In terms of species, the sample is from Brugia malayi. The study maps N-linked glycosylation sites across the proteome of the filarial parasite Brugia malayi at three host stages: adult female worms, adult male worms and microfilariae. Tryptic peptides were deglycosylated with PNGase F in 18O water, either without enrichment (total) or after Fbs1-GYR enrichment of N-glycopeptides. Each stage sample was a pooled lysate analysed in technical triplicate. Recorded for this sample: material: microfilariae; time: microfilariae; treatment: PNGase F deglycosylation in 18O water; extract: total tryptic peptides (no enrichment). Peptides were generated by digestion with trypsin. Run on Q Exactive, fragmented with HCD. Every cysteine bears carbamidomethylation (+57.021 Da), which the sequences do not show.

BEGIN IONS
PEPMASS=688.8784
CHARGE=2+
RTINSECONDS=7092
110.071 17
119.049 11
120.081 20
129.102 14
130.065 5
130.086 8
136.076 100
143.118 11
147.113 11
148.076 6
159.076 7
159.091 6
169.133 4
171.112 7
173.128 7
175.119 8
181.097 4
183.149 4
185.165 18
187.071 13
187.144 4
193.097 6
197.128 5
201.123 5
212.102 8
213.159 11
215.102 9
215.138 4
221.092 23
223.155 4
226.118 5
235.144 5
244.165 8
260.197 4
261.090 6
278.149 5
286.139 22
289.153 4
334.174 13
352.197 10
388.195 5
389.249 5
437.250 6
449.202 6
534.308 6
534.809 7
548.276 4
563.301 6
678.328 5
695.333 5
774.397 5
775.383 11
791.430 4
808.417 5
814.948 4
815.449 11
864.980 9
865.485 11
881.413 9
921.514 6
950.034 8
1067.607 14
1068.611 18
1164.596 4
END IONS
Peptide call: IVMELFSDVVPK - highly likely, 90%
PTMs: none
Formula: C64H105N13O18S
Monoisotopic mass: 1375.7421 Da
Source protein: Peptidyl-prolyl cis-trans isomerase (Bm9806, A0A0K0K0J4)
Taxon: Brugia malayi
Measured neutral mass: 1375.742 Da
Order not shown by the fragments: I1-V2, M3-L5, F6-V10
Fragment matches: Imm-F (120.08), a2 (185.17), y1-H2O (129.10), y1 (147.11), b2 (213.16), y1-NH3 (130.09), y2 (244.17), y7-NH3 (774.40), y7 (791.43), y10 (1164.60)